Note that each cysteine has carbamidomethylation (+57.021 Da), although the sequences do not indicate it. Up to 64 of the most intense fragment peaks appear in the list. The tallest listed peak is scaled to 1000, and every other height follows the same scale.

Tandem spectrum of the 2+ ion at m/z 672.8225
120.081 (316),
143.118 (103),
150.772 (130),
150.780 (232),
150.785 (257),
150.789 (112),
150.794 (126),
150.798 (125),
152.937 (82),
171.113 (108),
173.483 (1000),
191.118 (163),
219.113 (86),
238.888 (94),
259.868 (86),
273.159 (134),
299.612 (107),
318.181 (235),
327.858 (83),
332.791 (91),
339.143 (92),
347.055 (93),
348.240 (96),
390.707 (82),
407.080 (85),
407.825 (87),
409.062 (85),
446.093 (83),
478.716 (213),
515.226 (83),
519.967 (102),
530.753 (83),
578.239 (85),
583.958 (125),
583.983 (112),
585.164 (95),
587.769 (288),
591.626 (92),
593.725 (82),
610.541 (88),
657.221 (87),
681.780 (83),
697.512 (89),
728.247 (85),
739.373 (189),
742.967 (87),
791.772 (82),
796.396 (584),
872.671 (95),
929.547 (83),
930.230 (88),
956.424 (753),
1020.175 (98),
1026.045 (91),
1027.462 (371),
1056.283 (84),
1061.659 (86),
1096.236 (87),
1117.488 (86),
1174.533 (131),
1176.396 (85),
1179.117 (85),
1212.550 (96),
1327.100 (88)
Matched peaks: F immonium = 120.081, a2 = 143.118, b2 = 171.113, b3 = 318.181, y9^2 = 478.716, y11^2 = 587.769, y7 = 739.373, y8 = 796.396, y9 = 956.424, y10 = 1027.462, y11 = 1174.533
Potential peptides:
- VAFACGGSGSLYR (90%)
Modified residues: only the fixed ones; Chemical formula: C58H89N17O18S; Calculated mass: 1343.6292 Da; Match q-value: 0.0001

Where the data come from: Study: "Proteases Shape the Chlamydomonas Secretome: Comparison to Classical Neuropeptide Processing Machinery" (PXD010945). Source species: Chlamydomonas reinhardtii. Sample details: material: soluble secretome of mating gametes; extract: SDS-PAGE gel slice, tryptic digest. Protein digestion was performed with trypsin. For these measurements the instrument was Orbitrap Fusion and fragmentation was done by HCD.